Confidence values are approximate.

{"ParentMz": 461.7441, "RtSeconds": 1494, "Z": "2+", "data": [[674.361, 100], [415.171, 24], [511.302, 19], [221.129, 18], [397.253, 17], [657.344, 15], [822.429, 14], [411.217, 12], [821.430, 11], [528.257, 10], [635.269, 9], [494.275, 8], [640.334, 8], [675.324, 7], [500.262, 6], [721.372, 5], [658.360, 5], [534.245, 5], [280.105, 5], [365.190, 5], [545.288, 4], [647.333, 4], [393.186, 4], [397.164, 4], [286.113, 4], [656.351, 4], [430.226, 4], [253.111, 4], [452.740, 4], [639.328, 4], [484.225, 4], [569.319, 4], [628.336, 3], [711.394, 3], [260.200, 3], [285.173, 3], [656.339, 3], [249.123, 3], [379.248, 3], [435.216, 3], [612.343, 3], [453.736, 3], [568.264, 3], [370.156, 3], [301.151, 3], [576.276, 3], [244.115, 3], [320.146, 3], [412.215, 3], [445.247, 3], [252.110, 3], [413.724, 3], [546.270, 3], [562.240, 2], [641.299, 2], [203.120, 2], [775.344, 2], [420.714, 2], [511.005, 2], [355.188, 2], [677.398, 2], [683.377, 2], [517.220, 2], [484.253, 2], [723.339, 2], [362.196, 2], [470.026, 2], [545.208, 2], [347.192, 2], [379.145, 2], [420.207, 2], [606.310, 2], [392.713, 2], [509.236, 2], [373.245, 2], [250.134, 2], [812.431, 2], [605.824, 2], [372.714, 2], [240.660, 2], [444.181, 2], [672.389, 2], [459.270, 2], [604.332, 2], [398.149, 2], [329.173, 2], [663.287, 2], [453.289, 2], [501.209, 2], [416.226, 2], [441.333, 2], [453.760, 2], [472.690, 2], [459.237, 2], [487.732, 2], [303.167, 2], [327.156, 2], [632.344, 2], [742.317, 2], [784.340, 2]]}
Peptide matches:
1. TFYNHLK	90%
Molecular formula: C44H63N11O11 | Monoisotopic mass: 921.4709 Da | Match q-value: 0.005 | Order not fixed by the main ion series: L6-K7
Matched peaks:
221.129 → a(2)
249.123 → b(2)
252.110 → NH internal
260.200 → y(2)
329.173 → y(5)-NH3 2+
365.190 → NHL internal
379.248 → y(3)-H2O
397.253 → y(3)
411.217 → y(6) 2+
415.171 → YNH internal
452.740 → p-H2O 2+
494.275 → y(4)-NH3
511.302 → y(4)
528.257 → YNHL internal
562.240 → FYNH internal
663.287 → b(5)
674.361 → y(5)
821.430 → y(6)

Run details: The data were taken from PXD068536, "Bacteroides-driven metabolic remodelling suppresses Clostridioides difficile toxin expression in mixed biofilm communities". The analysed material came from Phocaeicola dorei CL02T00C15. The sample: strain: CL02T00C15; medium: SAB+ broth. Cleaved with trypsin. For these measurements the instrument was timsTOF Pro.